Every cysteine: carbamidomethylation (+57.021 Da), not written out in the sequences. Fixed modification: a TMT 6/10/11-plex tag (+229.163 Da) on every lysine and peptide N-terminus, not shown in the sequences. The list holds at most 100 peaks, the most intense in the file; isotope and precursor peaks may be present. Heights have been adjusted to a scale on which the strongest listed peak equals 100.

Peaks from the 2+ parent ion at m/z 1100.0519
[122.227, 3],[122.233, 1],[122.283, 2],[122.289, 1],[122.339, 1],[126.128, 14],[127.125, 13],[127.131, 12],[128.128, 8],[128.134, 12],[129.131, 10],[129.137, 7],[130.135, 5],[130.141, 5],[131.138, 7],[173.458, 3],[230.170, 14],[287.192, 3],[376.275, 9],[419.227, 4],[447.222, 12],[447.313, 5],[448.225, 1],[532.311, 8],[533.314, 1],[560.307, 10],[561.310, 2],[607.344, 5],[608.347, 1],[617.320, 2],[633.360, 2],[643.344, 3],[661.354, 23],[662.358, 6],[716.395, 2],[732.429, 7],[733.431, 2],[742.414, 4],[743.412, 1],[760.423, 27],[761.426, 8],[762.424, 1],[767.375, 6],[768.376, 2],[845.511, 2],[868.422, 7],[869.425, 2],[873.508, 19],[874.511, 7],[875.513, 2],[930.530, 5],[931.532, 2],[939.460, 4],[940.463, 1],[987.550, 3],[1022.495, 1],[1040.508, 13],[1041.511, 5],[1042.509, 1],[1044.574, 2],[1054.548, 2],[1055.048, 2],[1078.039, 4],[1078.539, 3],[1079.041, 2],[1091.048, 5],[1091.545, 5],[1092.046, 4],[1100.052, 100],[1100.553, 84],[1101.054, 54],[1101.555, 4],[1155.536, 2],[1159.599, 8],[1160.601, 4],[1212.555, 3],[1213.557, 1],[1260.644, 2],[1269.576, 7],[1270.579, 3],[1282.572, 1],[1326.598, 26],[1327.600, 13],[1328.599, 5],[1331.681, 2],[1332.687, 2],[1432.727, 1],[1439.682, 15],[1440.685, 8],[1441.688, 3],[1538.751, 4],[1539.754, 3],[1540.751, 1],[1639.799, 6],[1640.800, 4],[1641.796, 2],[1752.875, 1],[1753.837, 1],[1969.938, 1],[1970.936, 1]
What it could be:
1) GCITVIGGGDTATCCAK	confident, 99%
Mods: only the fixed ones | Chemical formula: C84[13C]8H157N23[15N]2O30S3 | Calculated monoisotopic mass: 2198.0899 Da | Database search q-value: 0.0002 | Residues whose order the peaks leave open: none
Labelled peaks: tag reporter = 126.13, tag reporter = 127.13, tag reporter = 127.13, tag reporter = 128.13, tag reporter = 128.13, tag reporter = 129.13, tag reporter = 129.14, tag reporter = 130.14, tag reporter = 130.14, tag reporter = 131.14, whole tag = 230.17, b1 = 287.19, y1 = 376.28, a2 = 419.23, b2 = 447.22, y2 = 447.31, b2 13C = 448.23, a3 = 532.31, a3 13C = 533.31, b3 = 560.31, b3 13C = 561.31, y3 = 607.34, y3 13C = 608.35, a4 = 633.36, b4-H2O = 643.34, b4 = 661.35, b4 13C = 662.36, a5 = 732.43, a5 13C = 733.43, b5-H2O = 742.41, b5-H2O 13C = 743.41, b5 = 760.42, b5 13C = 761.43, b5 13C2 = 762.42, y4 = 767.38, y4 13C = 768.38, a6 = 845.51, y5 = 868.42, y5 13C = 869.43, b6 = 873.51, b6 13C = 874.51, b6 13C2 = 875.51, b7 = 930.53, b7 13C = 931.53, y6 = 939.46, y6 13C = 940.46, b8 = 987.55, y7-H2O = 1022.50, y7 = 1040.51, y7 13C = 1041.51, y7 13C2 = 1042.51, b9 = 1044.57, prec-H2O++ = 1091.05, prec-H2O++ 13C = 1091.55, prec-H2O++ 13C2 = 1092.05, prec++ = 1100.05, prec++ 13C = 1100.55, prec++ 13C2 = 1101.05, prec++ 13C3 = 1101.56, y8 = 1155.54, b10 = 1159.60, b10 13C = 1160.60, y9 = 1212.56, y9 13C = 1213.56, b11 = 1260.64, y10 = 1269.58, y10 13C = 1270.58, y11 = 1326.60, y11 13C = 1327.60, y11 13C2 = 1328.60, b12 = 1331.68, b12 13C = 1332.69, b13 = 1432.73, y12 = 1439.68, y12 13C = 1440.69, y12 13C2 = 1441.69, y13 = 1538.75, y13 13C = 1539.75, y13 13C2 = 1540.75, y14 = 1639.80, y14 13C = 1640.80, y14 13C2 = 1641.80, y15 = 1752.88

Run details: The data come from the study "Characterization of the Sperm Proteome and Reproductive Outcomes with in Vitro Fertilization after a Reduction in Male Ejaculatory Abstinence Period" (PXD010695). This sample is of Homo sapiens origin. Experimental condition: material: sperm from semen; clinical group: normal. Protease for the digest: trypsin. MS/MS on Orbitrap Fusion, fragmentation by HCD.